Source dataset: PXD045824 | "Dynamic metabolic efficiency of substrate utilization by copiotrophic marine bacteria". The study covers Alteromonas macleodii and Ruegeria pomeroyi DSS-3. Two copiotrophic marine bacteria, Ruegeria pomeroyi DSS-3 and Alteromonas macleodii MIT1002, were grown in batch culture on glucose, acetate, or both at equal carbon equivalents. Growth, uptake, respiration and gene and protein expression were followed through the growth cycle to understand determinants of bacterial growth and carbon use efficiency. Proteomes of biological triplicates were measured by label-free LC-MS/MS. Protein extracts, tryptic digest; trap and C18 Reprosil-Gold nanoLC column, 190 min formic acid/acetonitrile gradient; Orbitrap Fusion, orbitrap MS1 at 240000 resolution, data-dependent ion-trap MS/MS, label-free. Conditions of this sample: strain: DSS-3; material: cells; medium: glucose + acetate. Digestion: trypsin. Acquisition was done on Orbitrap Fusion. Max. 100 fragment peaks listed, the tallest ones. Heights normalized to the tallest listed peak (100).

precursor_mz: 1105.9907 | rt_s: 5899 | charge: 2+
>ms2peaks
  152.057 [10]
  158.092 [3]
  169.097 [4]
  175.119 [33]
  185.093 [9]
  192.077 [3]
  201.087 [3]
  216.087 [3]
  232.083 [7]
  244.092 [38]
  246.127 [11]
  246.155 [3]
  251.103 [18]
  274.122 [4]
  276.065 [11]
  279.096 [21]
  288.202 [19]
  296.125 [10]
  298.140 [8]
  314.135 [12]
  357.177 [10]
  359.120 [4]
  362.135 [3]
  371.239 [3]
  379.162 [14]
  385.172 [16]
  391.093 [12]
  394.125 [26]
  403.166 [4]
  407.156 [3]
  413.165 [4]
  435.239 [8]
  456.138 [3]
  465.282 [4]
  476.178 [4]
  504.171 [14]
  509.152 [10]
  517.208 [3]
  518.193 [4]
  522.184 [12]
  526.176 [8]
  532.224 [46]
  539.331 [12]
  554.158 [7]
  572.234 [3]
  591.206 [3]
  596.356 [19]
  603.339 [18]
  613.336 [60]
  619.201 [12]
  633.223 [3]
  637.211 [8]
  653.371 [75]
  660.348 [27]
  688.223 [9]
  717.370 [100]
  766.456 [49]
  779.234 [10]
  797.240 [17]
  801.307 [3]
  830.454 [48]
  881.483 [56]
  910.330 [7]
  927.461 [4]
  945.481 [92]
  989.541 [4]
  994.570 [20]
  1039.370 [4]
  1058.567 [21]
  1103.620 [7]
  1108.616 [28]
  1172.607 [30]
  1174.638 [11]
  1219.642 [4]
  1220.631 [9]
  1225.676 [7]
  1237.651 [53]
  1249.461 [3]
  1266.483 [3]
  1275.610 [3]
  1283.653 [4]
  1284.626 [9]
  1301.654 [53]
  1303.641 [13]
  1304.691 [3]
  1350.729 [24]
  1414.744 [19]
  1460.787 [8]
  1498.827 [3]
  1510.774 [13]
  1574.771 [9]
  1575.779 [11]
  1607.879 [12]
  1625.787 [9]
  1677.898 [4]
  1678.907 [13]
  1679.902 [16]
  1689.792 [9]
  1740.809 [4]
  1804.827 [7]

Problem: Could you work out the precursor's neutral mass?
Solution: Using (m/z − 1.00728) × 2, the mass is 2209.967 Da.

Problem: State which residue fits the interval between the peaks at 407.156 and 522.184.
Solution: The gap is 115.028, which matches aspartate (D), residue mass 115.027.

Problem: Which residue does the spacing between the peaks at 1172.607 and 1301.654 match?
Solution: The gap comes to 129.047. The residue that fits is glutamate (E), residue mass 129.043.

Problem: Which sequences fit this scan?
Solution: GADYDDC[Carbamidomethyl]IENIDIGGPAM[Oxidation]IR
Confidence: 99%

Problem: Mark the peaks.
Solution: 175.119 -> y_1; 288.202 -> y_2; 435.239 -> y_3; 660.348 -> y_6; 717.370 -> y_7; 830.454 -> y_8; 945.481 -> y_9; 1058.567 -> y_10; 1172.607 -> y_11; 1301.654 -> y_12; 1414.744 -> y_13; 1574.771 -> y_14; 1689.792 -> y_15; 1804.827 -> y_16; 244.092 -> b_3; 407.156 -> b_4; 522.184 -> b_5; 637.211 -> b_6; 797.240 -> b_7; 910.330 -> b_8; 1039.370 -> b_9; 1266.483 -> b_11; 158.092 -> y_1-NH3; 371.239 -> y_3-CH4SO; 539.331 -> y_5-CH4SO; 596.356 -> y_6-CH4SO; 653.371 -> y_7-CH4SO; 766.456 -> y_8-CH4SO; 881.483 -> y_9-CH4SO; 927.461 -> y_9-H2O; 994.570 -> y_10-CH4SO; 1108.616 -> y_11-CH4SO; 1237.651 -> y_12-CH4SO; 1283.653 -> y_12-H2O; 1284.626 -> y_12-NH3; 1510.774 -> y_14-CH4SO; 1625.787 -> y_15-CH4SO; 504.171 -> b_5-H2O; 619.201 -> b_6-H2O; 779.234 -> b_7-H2O; 1249.461 -> b_11-NH3; 379.162 -> a_4; 169.097 -> internal PA; 246.127 -> internal C[Carbamidomethyl]I-CO; 251.103 -> internal DY-CO; 274.122 -> internal C[Carbamidomethyl]I; 276.065 -> internal DC[Carbamidomethyl]; 279.096 -> internal DY; 357.177 -> internal IEN; 391.093 -> internal DDC[Carbamidomethyl]; 394.125 -> internal DYD; 403.166 -> internal C[Carbamidomethyl]IE; 509.152 -> internal DYDD; 517.208 -> internal C[Carbamidomethyl]IEN; 518.193 -> internal DC[Carbamidomethyl]IE; 554.158 -> internal YDDC[Carbamidomethyl]; 1575.779 -> y_14 isotope

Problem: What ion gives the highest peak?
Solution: That's y_7 at m/z 717.370, in other words the last 7 residues (GGPAMIR), charge 1+.

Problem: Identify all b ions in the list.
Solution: b3, b4, b5, b6, b7, b8, b9 and b11.